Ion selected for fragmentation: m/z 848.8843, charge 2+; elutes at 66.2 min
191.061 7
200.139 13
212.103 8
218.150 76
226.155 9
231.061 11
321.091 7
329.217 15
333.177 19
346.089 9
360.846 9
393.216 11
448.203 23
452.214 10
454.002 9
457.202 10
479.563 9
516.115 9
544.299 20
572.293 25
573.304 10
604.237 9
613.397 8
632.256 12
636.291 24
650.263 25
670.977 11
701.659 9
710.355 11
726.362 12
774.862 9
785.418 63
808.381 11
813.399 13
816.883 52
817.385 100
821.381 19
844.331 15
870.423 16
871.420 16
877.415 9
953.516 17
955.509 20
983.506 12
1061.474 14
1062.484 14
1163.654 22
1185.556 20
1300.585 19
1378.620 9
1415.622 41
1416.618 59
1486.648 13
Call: RM[+15.9949]QGFPGSGISDDDAK
Certainty: 90%
Mods: oxidation on M2 | Formula: C69H109N21O27S | Error: +1.1 ppm | Matched intensity: 59% | Bond coverage: 5 of 15 | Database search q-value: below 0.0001 | Protein: Cytochrome c (pscC, O07091) | Protein's organism: Chlorobaculum tepidum | Neutral mass: 1695.754 Da | Order not shown by the fragments: R1-F5, P6-I10, S11-D12, A15-K16
Ion assignments: y2-H2O+ (200.139), y2+ (218.150), y3+ (333.177), y4+ (448.203), b5-CH4SO+ (572.293), y6-H2O+ (632.256), b5+ (636.291), y6+ (650.263), b8-CH4SO+ (813.399), p-CH4SO++ (816.883), p-CH4SO++ 13C (817.385), b9-CH4SO+ (870.423), b9-CH4SO+ 13C (871.420), b10-CH4SO+ (983.506), y11+ (1061.474), y11+ 13C (1062.484), b12-CH4SO+ (1185.556), b13-CH4SO+ (1300.585), b14-CH4SO+ (1415.622), b14-CH4SO+ 13C (1416.618), b15-CH4SO+ (1486.648)

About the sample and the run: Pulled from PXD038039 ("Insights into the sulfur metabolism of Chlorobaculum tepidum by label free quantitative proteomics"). The analysed material came from Chlorobaculum tepidum TLS. Sample conditions: material: whole cell lysate; time: 40 hours post incubation. Proteins were digested with trypsin. Peptides were fragmented with HCD.